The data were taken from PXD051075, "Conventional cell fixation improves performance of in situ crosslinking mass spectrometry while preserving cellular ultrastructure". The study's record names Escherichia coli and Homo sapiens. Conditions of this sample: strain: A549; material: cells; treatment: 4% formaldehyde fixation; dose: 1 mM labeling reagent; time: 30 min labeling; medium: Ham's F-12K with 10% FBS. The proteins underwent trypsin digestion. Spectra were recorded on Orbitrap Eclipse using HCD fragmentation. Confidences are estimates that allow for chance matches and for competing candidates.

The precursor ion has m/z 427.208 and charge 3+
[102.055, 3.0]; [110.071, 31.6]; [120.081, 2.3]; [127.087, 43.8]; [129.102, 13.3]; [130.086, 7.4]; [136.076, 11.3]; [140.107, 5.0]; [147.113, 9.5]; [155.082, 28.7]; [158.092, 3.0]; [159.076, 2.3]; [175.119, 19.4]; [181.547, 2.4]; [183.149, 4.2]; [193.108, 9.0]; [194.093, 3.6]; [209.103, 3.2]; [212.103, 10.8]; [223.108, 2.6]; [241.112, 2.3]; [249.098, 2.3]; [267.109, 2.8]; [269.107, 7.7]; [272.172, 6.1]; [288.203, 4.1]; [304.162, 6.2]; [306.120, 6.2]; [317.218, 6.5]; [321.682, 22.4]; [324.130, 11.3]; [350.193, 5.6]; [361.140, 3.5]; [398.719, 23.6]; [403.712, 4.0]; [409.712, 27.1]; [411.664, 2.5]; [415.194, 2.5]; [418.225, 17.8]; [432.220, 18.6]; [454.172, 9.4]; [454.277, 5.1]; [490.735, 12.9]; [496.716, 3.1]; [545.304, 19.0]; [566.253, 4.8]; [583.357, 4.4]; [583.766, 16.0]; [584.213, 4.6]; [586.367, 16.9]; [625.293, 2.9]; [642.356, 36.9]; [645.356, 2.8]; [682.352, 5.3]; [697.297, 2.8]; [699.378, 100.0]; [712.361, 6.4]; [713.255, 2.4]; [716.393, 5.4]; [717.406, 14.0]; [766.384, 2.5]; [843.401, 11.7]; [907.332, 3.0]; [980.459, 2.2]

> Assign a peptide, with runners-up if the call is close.
IGEHMEEHGIK (prob. 0.99)

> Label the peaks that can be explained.
110.071 (imm H) | 583.766 (y10^2) | 129.102 (y1-H2O) | 490.735 (y8^2) | 843.401 (y7) | 147.113 (y1) | 130.086 (y1-NH3) | 317.218 (y3) | 712.361 (y6) | 454.277 (y4) | 102.055 (imm E) | 697.297 (b6) | 980.459 (y8)